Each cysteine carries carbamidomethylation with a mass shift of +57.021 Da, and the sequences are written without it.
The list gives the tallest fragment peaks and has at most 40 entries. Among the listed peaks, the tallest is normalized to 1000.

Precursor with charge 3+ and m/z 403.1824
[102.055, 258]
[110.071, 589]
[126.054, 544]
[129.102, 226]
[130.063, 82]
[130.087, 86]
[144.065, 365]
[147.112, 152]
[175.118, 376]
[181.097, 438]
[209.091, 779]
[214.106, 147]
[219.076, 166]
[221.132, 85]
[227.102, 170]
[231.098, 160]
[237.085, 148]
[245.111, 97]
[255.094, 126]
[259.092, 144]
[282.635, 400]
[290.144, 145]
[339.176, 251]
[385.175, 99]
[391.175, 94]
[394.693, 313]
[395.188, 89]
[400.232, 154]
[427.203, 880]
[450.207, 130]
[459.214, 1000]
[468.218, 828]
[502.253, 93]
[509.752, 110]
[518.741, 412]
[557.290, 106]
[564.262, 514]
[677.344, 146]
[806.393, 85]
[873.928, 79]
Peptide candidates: {"[Acetyl]-ETEELHHDR": 0.99}
PTMs: acetylation on the N-terminus
Chemical formula: C49H74N16O20
Precursor error: -1.0 ppm
Matched intensity: 67%
Protein match: Endothelial differentiation-related factor 1 (EDF1, O60869)
Residues: 64-72
Protein's organism: Homo sapiens
Measured neutral mass: 1206.525 Da
Peaks accounted for: 102.055 = immonium E, 110.071 = immonium H, 144.065 = a1, 175.118 = y1, 214.106 = y3^2, 231.098 = internal TE, 245.111 = a2, 255.094 = b2-H2O, 259.092 = internal EE, 282.635 = y4^2, 290.144 = y2, 339.176 = y5^2, 391.175 = b6^2, 394.693 = y6-H2O^2, 395.188 = y6-NH3^2, 427.203 = y3, 459.214 = y7-H2O^2, 468.218 = y7^2, 518.741 = y8^2, 564.262 = y4, 677.344 = y5, 806.393 = y6

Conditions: Sampled organism(s): Homo sapiens. The protease here was trypsin. Frag. method: HCD.